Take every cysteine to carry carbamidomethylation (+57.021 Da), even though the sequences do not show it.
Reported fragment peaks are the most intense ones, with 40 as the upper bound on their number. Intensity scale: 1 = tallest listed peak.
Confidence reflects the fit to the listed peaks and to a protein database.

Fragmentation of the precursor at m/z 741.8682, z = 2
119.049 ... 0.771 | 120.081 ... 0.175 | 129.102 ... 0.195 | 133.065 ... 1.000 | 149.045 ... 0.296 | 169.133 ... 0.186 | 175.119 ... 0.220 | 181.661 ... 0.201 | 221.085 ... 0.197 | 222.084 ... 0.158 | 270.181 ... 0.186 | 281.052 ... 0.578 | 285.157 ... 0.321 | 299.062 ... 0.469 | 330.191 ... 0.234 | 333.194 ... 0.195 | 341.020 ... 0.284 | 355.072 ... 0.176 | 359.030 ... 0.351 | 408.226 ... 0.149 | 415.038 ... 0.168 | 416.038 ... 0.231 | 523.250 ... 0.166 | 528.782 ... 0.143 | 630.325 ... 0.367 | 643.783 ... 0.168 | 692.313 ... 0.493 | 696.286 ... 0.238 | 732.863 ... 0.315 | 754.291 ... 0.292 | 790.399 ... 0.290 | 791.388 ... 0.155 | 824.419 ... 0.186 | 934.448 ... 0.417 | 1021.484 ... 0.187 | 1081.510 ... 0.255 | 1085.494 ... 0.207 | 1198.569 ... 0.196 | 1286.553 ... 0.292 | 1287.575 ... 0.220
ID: QGVINM[Oxidation]TSLDFNK (confidence 90%)
Modifications: oxidation on M6
Formula: C63H103N17O22S
Theoretical neutral mass: 1481.7184 Da
Error: +2.3 ppm
Intensity explained: 17%
Bond coverage: 5 of 12
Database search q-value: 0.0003
Organism: Mycobacterium tuberculosis
Labelled peaks: [(120.081, "imm. F"), (129.102, "y1-H2O"), (285.157, "b3"), (408.226, "y3"), (523.250, "y4"), (732.863, "precursor-H2O^2"), (824.419, "y7"), (1085.494, "y9"), (1198.569, "y10")]

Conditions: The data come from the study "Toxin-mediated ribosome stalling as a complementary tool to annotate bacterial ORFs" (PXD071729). Sample: Mycobacterium tuberculosis H37Rv. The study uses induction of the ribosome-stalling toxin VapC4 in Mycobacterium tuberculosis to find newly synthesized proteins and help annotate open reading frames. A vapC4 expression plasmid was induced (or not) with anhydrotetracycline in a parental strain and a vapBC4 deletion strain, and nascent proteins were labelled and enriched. Digestion protease: trypsin. MS used: Orbitrap Eclipse.